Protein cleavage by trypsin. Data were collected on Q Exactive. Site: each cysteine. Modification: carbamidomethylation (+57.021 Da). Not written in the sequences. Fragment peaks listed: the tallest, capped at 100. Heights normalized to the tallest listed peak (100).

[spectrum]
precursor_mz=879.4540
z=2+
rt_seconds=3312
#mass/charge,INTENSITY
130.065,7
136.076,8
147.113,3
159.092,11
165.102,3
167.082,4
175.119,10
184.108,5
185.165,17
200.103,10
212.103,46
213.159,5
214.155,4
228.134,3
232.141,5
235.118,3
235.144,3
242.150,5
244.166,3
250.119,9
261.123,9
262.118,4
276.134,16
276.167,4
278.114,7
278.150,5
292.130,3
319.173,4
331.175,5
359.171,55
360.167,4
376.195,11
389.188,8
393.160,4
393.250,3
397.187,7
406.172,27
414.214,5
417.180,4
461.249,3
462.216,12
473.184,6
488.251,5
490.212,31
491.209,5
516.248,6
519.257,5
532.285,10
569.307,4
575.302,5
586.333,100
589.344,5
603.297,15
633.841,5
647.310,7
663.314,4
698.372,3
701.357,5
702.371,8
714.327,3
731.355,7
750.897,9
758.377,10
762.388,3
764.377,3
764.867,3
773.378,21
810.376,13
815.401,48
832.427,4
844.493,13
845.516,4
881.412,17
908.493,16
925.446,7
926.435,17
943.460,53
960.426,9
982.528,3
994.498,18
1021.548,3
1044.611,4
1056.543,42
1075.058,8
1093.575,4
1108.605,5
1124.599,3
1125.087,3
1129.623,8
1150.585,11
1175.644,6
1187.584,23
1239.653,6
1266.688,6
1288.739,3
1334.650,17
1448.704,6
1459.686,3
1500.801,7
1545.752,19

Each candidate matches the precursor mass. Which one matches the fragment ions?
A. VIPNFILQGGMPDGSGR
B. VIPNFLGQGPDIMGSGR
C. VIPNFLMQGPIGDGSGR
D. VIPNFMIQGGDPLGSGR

(D)

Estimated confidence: near certain, 99%
Annotated peaks:
175.12,y1
232.14,y2
319.17,y3
376.20,y4
586.33,y6
701.36,y7
758.38,y8
815.40,y9
943.46,y10
1056.54,y11
1187.58,y12
1334.65,y13
1448.70,y14
1545.75,y15
773.38,y15^2
213.16,b2
702.37,b6
359.17,y4-NH3
569.31,y6-NH3
925.45,y10-H2O
926.44,y10-NH3
764.38,y15-H2O^2
764.87,y15-NH3^2
982.53,b9-H2O
185.17,a2
184.11,PN-CO internal
212.10,PN internal
214.16,IQ-CO internal
242.15,IQ internal
262.12,NF internal
393.16,NFM internal
490.21,PNFM internal
603.30,PNFMI internal
731.36,PNFMIQ internal
Another precursor seems to contribute: AQLNAATTTVQGSGWGVLAYDATGQR (3+, m/z 879.44): b2 200.10, y4 461.25, y5 532.29, y6 647.31, y7 810.38, y8 881.41, y9 994.50, y11 1150.59